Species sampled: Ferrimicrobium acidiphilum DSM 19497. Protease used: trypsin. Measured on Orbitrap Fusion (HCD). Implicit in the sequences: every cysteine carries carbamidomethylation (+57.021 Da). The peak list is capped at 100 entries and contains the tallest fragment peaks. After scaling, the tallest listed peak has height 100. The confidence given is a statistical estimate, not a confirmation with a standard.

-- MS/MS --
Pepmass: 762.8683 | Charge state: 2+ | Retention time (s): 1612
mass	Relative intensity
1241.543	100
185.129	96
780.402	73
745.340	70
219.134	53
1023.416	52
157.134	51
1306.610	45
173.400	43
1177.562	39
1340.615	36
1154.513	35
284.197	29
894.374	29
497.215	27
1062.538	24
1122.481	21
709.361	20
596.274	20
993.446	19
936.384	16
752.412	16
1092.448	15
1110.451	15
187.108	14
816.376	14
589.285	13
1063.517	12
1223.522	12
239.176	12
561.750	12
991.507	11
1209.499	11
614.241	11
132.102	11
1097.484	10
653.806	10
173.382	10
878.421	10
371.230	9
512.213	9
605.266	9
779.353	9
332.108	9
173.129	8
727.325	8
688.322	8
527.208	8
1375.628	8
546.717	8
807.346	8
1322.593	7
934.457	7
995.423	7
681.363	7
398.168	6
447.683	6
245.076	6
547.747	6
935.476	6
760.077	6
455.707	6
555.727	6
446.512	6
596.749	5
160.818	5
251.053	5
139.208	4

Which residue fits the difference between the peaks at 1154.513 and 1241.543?
A gap of 87.030 fits serine (S), residue mass 87.032.

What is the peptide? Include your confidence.
  ALVSGGSHAPGGADESL (0.99)

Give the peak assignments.
132.10: y1
219.13: y2
745.34: y8
816.38: y9
1097.48: y12
1154.51: y13
1241.54: y14
1340.62: y15
185.13: b2
284.20: b3
371.23: b4
709.36: b8
780.40: b9
991.51: b12
1062.54: b13
1177.56: b14
589.29: b14^2
1306.61: b15
653.81: b15^2
727.33: y8-H2O
1223.52: y14-H2O
1322.59: y15-H2O
1375.63: b16-H2O
688.32: b16-H2O^2
157.13: a2
752.41: a9
187.11: int. VS
245.08: int. DE
332.11: int. DES
398.17: int. PGGAD
527.21: int. PGGADE

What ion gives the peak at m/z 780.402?
You are looking at b9 at m/z 780.402, which corresponds to the first 9 residues (ALVSGGSHA), charge 1+.